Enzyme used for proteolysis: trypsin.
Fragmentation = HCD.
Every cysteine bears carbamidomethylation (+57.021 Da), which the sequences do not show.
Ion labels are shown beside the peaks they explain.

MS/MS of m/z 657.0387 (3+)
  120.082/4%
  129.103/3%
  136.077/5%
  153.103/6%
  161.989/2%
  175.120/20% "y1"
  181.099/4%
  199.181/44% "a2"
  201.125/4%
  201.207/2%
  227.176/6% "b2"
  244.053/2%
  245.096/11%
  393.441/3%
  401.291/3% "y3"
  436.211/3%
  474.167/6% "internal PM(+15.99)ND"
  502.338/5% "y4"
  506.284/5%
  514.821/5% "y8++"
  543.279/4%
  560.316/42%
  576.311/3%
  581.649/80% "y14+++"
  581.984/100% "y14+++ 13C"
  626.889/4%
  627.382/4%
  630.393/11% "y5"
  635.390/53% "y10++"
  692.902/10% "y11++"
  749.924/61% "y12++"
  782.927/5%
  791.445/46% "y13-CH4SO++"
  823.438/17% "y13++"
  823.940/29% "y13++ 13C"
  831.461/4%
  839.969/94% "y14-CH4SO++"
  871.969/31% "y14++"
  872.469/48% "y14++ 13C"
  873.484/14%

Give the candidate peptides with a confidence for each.
LLPM(+15.99)NDQIRELQTIIR
Conf.: very high, 99%